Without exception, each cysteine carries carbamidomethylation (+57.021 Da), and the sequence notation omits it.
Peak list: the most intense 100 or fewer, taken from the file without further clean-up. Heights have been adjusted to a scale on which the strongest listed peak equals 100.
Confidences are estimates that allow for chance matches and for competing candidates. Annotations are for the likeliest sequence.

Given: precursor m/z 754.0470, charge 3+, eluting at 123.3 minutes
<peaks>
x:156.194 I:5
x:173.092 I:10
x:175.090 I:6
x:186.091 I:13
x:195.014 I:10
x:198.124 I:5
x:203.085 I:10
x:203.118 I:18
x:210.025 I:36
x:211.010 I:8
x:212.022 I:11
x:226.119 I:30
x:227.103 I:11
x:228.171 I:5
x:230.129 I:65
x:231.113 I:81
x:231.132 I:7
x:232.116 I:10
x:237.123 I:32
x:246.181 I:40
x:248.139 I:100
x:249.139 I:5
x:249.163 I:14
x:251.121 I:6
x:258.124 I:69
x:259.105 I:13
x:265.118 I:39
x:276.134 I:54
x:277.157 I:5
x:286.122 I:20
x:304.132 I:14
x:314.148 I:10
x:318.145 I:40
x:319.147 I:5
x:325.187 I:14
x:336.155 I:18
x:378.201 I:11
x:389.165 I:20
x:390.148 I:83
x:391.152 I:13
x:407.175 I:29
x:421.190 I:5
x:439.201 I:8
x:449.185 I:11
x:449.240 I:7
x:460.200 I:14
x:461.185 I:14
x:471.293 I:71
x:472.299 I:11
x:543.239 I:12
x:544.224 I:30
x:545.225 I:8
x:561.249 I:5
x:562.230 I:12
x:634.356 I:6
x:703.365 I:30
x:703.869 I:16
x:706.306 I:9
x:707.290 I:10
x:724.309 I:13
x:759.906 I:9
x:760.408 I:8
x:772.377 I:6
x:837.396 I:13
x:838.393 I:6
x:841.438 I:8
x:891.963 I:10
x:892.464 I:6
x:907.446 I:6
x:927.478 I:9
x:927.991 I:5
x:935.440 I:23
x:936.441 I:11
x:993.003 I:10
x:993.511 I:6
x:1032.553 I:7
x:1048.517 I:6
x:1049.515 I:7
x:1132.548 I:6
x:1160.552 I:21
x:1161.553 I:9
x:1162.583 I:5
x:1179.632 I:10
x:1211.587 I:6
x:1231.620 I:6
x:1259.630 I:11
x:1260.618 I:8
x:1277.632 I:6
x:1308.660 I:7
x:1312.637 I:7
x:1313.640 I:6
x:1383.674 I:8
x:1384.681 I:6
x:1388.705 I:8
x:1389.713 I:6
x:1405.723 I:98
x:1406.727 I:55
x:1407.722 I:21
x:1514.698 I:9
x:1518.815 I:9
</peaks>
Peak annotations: 246.181 (y2); 471.293 (y4); 634.356 (y5); 1032.553 (y8); 1179.632 (y9); 1308.660 (y10); 1405.723 (y11); 703.365 (y11++); 1518.815 (y12); 759.906 (y12++); 841.438 (y13++); 891.963 (y14++); 927.478 (y15++); 993.003 (y16++); 276.134 (b2); 407.175 (b3); 228.171 (y2-H2O); 1388.705 (y11-NH3); 258.124 (b2-H2O); 259.105 (b2-NH3); 389.165 (b3-H2O); 390.148 (b3-NH3); 460.200 (b4-H2O); 461.185 (b4-NH3); 561.249 (b5-H2O); 562.230 (b5-NH3); 724.309 (b6-H2O); 837.396 (b7-H2O); 935.440 (b8-NH3); 1048.517 (b17-H2O++); 248.139 (a2); 173.092 (int. AT); 175.090 (int. MA-CO); 198.124 (int. PQ-CO); 203.085 (int. MA); 226.119 (int. PQ); 227.103 (int. PE); 237.123 (int. TY-CO); 265.118 (int. TY); 277.157 (int. YL); 286.122 (int. MAT-H2O); 304.132 (int. MAT); 318.145 (int. ATY-H2O); 325.187 (int. PQV); 336.155 (int. ATY); 378.201 (int. TYL); 449.240 (int. ATYL); 772.377 (int. PEFNRQ); 319.147 (int. ATY-H2O isotope); 391.152 (b3-NH3 isotope); 472.299 (y4 isotope); 703.869 (y11++ isotope); 760.408 (y12++ isotope); 838.393 (b7-H2O isotope); 892.464 (y14++ isotope); 936.441 (b8-NH3 isotope); 993.511 (y16++ isotope); 1389.713 (y11-NH3 isotope); 1406.727 (y11 isotope); 1407.722 (y11 2nd isotope)
Candidate sequences:
1. QFMATYLPEFNRQYPQVK | 0.99
Molecular formula: C105H154N26O28S
Monoisotopic mass: 2259.1147 Da
Share of listed intensity explained: 70%
Organism: Leishmania tarentolae

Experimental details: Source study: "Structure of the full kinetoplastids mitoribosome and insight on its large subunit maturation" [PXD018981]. Organisms in this study: Leishmania tarentolae and Trypanosoma cruzi cruzi. Enzymatic digestion was performed using trypsin. MS instrument: Q Exactive | fragmentation: HCD.